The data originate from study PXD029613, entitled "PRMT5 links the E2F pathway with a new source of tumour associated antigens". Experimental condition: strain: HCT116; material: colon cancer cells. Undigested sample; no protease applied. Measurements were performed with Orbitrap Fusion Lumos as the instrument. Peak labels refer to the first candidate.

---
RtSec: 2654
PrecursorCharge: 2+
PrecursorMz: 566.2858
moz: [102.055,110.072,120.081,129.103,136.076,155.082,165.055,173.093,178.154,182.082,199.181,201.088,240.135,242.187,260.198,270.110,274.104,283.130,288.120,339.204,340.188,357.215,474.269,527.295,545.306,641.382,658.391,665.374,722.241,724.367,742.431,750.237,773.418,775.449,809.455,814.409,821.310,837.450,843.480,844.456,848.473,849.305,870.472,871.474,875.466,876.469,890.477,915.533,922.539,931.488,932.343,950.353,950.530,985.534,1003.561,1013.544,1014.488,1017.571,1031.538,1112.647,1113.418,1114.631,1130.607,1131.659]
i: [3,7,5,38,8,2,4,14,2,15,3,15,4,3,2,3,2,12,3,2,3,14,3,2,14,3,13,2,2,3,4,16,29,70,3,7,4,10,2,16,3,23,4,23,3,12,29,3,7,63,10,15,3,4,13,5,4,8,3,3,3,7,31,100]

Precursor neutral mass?
A neutral mass of 1130.557 Da follows from (m/z − 1.00728) × 2.

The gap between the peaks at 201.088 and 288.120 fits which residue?
The residue mass of serine (S) is 87.032, which matches the gap of 87.032.

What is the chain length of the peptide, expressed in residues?
Its length is 11 residues.

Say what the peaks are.
474.269: y4, 545.306: y5 +A, 658.391: y6 +I, 773.418: y7 +D, 844.456: y8 +A, 931.488: y9 +S, 201.088: b2 +AE, 288.120: b3 +S, 814.409: b8, 1014.488: b10 +AE, 527.295: y5-H2O, 270.110: b3-H2O, 173.093: a2, 274.104: int SAD, 102.055: imm. E

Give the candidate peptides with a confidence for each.
  AESADIARAEV - 0.99
Likely interfering peptide: KLDPYVQRL, 2+, precursor 566.33. Ions: 242.187: b2, 357.215: b3, 775.449: y6, 890.477: y7, 1003.561: y8